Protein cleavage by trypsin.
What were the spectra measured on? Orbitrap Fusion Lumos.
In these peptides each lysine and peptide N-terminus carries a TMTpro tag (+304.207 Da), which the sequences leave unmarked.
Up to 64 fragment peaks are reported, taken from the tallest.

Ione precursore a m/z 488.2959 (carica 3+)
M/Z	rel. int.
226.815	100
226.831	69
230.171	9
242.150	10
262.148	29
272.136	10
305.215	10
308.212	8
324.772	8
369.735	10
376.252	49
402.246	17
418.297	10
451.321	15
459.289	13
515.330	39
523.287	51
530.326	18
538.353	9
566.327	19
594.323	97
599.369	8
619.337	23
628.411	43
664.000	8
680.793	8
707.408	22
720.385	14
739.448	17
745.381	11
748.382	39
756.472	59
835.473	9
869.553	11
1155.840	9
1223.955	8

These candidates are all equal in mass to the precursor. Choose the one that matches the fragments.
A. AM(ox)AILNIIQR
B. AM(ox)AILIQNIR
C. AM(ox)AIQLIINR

It's C: AM(ox)AIQLIINR.

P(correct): 0.99
Marked peaks:
y3 +INR 402.246
y4 +I 515.330
y5 +L 628.411
y6 +Q 756.472
y7 +I 869.553
b1 +A 376.252
b2 +M(ox) 523.287
b3 +A 594.323
b4 +I 707.408
b5 +Q 835.473
y2-NH3 272.136
y6-NH3 739.448
b2-CH4SO 459.289
b3-CH4SO 530.326
a3 566.327
int IQ 242.150
tag ion 305.215